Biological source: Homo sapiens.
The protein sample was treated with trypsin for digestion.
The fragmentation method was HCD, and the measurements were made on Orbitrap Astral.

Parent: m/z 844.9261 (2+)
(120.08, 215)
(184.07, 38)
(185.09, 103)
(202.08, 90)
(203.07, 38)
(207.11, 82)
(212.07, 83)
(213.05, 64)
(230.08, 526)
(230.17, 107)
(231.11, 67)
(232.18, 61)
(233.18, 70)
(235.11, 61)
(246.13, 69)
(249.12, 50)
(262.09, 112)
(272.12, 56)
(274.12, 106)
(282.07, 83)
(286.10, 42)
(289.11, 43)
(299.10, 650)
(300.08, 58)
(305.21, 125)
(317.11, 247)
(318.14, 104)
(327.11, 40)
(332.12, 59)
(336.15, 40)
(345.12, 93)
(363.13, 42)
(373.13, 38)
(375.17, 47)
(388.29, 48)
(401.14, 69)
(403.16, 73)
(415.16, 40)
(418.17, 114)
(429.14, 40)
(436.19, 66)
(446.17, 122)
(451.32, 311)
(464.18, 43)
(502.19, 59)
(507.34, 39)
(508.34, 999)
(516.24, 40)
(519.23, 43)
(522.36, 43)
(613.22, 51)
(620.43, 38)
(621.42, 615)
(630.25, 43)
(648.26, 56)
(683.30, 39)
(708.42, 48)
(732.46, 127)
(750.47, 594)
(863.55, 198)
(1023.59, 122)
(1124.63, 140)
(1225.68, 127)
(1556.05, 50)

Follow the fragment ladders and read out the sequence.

The precursor ion at m/z 844.9261 carries charge 2+, so its neutral mass is 1687.838 Da.

Reading from the C-terminal end, the y series starts at water plus a proton (19.018):
y1 451.32: +432.30 = K(+304.21)
y2 508.34: +57.02 = G
y3 621.42: +113.08 = L/I
y4 750.47: +129.05 = E
y5 863.55: +113.08 = L/I
y6 1023.59: +160.04 = C(+57.02)
y7 1124.63: +101.04 = T
y8 1225.68: +101.05 = T
What remains between the final y ion and the whole peptide (MH+)? 463.16 = an unresolved gap

Take a proton (1.007) as the start and read the b series from the N-terminus:
b2 230.08: +229.07 = a gap (could be D + N, in either order)
b3 317.11: +87.03 = S
b4 464.18: +147.07 = F

What the steps support is <229.07>SFTTC[Carbamidomethyl]LELGK[TMTpro]; they leave the rest open. L stands for leucine or isoleucine, which have the same mass.

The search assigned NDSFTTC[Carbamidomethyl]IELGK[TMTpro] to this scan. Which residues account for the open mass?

ND accounts for the 229.07 gap (calc. 229.070).
Total: 1687.841 Da calculated, 1687.838 Da from the precursor.

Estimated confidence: secure, 99%
Labelled peaks: 451.32 y1, 508.34 y2, 621.42 y3, 750.47 y4, 863.55 y5, 1023.59 y6, 1124.63 y7, 1225.68 y8, 230.08 b2, 317.11 b3, 464.18 b4, 732.46 y4-H2O, 212.07 b2-H2O, 213.05 b2-NH3, 299.10 b3-H2O, 300.08 b3-NH3, 446.17 b4-H2O, 648.26 b6-H2O, 202.08 a2, 289.11 a3, 203.07 DS internal, 207.11 SF-CO internal, 231.11 FT-H2O internal, 235.11 SF internal, 246.13 C[Carbamidomethyl]I-CO internal, 249.12 FT internal, 262.09 TC[Carbamidomethyl] internal, 274.12 C[Carbamidomethyl]I internal, 318.14 SFT-H2O internal, 336.15 SFT internal, 345.12 TTC[Carbamidomethyl]-H2O internal, 363.13 TTC[Carbamidomethyl] internal, 375.17 TC[Carbamidomethyl]I internal, 403.16 C[Carbamidomethyl]IE internal, 516.24 C[Carbamidomethyl]IEL internal, 120.08 immonium F, 305.21 whole tag